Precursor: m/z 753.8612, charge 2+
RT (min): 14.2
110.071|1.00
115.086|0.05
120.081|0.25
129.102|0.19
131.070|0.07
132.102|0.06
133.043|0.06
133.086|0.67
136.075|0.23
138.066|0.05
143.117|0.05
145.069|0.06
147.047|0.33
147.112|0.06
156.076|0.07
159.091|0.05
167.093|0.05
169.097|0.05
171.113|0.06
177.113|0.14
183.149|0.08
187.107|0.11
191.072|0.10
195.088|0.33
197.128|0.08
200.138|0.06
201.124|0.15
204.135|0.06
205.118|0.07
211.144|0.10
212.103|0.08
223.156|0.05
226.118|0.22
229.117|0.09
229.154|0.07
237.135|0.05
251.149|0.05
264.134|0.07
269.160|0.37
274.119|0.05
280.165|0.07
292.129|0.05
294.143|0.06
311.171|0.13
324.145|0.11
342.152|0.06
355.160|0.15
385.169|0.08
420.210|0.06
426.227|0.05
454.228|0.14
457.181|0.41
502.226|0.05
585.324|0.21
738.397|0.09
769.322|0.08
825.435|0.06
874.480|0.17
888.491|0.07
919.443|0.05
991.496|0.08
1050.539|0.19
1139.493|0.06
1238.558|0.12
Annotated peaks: 132.10: y1 +I, 269.16: y2 +H, 738.40: y6, 825.44: y7 +S, 1050.54: y9 +PQ, 195.09: b2 +HG, 342.15: b3 +F, 457.18: b4 +D, 769.32: b7 +PQS, 385.17: b7^2+, 1139.49: b10 +PLC[Carbamidomethyl], 1238.56: b11 +V, 251.15: y2-H2O, 324.15: b3-H2O, 167.09: a2, 110.07: H immonium, 120.08: F immonium, 133.04: C(cam) immonium
Candidates, best first:
* HGFDPQSPLC[Carbamidomethyl]VHI 99%
Modified residues: carbamidomethylation on C10
Error: -0.5 ppm
Organism: Homo sapiens
Observed mass: 1505.708 Da
Order taken from the database: H1-G2, P5-Q6, P8-C10

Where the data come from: The sample analysed here came from Homo sapiens. Sample details: material: sweat. Precursors were fragmented using HCD.